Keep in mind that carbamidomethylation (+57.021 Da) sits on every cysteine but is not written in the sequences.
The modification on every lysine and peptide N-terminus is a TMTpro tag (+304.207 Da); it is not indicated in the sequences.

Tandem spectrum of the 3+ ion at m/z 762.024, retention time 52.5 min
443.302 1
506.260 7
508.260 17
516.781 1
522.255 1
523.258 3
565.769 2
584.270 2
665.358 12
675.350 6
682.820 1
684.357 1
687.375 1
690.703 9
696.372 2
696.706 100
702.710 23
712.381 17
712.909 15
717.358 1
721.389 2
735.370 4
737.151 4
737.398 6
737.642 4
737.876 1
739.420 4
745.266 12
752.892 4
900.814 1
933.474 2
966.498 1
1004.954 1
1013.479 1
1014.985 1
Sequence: SFGS[+79.9663]PNRAYT[+79.9663]HQVVTR - about even; else SFGS[+79.9663]PNRAYTHQVVT[+79.9663]R - less likely; else S[+79.9663]FGSPNRAYT[+79.9663]HQVVTR - less likely
Too few site-determining ions to place the modification firmly.
Source protein: Cyclin-dependent kinase 7 (Cdk7, Q03147) | Position in protein: 161-176 | Taxon: Mus musculus
Ion assignments, assuming the first: {"516.78": "b7-H3PO4^2", "565.77": "b7^2", "665.36": "b4-H3PO4", "682.82": "b9^2", "712.38": "y12-H3PO4^2", "739.42": "y6", "1004.95": "b14^2"}

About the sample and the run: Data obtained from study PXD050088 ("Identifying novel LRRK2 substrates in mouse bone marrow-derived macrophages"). Biological source: Mus musculus. The protein sample was treated with trypsin for digestion. Fragment spectra were generated by CID and measured on Orbitrap Eclipse.